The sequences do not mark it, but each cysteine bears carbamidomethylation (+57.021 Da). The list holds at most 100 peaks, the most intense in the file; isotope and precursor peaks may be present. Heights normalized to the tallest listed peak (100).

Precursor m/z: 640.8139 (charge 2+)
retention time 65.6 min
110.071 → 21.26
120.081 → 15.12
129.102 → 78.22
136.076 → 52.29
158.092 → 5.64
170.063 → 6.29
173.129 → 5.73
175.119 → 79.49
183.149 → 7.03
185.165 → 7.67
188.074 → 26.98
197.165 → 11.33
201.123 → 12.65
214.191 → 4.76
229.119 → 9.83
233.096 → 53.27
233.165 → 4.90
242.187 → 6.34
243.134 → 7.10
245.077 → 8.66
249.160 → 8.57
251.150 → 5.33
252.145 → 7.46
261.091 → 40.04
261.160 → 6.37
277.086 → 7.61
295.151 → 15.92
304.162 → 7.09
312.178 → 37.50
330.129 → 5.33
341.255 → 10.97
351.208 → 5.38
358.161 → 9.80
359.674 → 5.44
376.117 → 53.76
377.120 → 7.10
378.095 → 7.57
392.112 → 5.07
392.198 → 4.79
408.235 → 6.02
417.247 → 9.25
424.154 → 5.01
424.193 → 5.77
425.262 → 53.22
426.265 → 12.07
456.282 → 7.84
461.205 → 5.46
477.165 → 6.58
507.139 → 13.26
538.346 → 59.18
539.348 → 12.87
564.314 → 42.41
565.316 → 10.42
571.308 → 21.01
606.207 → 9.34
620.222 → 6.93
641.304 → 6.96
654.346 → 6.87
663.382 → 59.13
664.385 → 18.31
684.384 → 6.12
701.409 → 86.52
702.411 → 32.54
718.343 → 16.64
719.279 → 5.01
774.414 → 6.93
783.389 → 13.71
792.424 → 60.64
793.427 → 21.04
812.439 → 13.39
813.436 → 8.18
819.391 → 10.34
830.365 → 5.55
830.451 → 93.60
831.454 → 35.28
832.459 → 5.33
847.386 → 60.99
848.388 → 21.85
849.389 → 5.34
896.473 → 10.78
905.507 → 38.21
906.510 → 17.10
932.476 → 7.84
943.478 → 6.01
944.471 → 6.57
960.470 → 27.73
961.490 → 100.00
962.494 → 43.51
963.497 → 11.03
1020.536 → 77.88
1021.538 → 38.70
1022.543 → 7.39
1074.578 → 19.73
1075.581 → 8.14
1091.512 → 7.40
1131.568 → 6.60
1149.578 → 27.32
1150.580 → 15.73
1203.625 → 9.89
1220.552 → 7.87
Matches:
1. MEDLEVFIER 99%
PTMs: none; Chemical formula: C56H89N13O19S; Mass error: +1.1 ppm; Neutral mass: 1279.613 Da
Ions assigned: {"120.081": "immonium F", "158.092": "y1-NH3", "175.119": "y1", "233.096": "a2", "261.091": "b2", "304.162": "y2", "358.161": "internal EDL", "376.117": "b3", "377.120": "b3+i", "417.247": "y3", "564.314": "y4", "565.316": "y4+i", "663.382": "y5", "664.385": "y5+i", "774.414": "y6-H2O", "792.424": "y6", "793.427": "y6+i", "905.507": "y7", "906.510": "y7+i", "1020.536": "y8", "1021.538": "y8+i", "1022.543": "y8+2i", "1131.568": "y9-H2O", "1149.578": "y9", "1150.580": "y9+i"}

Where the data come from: Protein cleavage by trypsin. How were the spectra acquired? On Orbitrap Exploris 480, using HCD.